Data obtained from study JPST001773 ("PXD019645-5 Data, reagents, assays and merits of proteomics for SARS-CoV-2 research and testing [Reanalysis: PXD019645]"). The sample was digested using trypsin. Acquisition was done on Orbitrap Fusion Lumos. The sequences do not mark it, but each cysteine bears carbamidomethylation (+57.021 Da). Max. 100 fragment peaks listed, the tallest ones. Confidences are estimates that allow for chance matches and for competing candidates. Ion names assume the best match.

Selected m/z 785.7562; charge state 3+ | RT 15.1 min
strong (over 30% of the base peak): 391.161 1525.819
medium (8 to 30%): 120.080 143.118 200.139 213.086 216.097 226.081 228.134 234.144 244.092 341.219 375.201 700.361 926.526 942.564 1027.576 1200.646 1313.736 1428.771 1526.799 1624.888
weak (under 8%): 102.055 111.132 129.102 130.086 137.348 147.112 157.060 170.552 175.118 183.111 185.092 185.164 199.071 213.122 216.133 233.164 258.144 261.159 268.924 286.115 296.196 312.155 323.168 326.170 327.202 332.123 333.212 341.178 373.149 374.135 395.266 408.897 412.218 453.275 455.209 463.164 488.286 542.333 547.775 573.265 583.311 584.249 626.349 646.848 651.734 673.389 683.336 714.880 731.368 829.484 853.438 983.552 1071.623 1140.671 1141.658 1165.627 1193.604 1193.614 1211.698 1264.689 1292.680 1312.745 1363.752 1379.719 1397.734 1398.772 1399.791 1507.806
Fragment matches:
| m/z | ion |
|---|---|
| 102.055 | immonium E |
| 120.080 | immonium F |
| 129.102 | y1-H2O |
| 130.086 | y1-NH3 |
| 147.112 | y1 |
| 185.092 | internal-PD-CO |
| 200.139 | internal-LN-CO |
| 213.086 | internal-PD |
| 216.097 | a2 |
| 216.133 | y2-H2O |
| 226.081 | b2-H2O |
| 228.134 | internal-LN |
| 233.164 | internal-FL-CO |
| 234.144 | y2 |
| 244.092 | b2 |
| 261.159 | internal-FL |
| 312.155 | internal-VPD |
| 326.170 | internal-PDI |
| 327.202 | internal-NLV |
| 333.212 | y3 |
| 341.219 | internal-LNL |
| 373.149 | b3-H2O |
| 374.135 | b3-NH3 |
| 375.201 | internal-FLN |
| 391.161 | b3 |
| 455.209 | internal-PDIE |
| 488.286 | internal-FLNL |
| 673.389 | y7 |
| 714.880 | y13++ |
| 731.368 | b6 |
| 829.484 | y8 |
| 926.526 | y17++ |
| 942.564 | y9 |
| 1071.623 | y10 |
| 1200.646 | y11 |
| 1313.736 | y12 |
| 1428.771 | y13 |
| 1507.806 | y14-H2O |
| 1525.819 | y14 |
| 1526.799 | b13 |
| 1624.888 | y15 |
Best match: NEFLNLVPDIEEIRPGSVVSK
Confidence: 99%
Calculated mass: 2354.2482 Da; Cleavages seen: 15 of 20; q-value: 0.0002; Neutral mass: 2354.247 Da; Order not fixed by the main ion series: N1-E2, N5-L6, P15-V18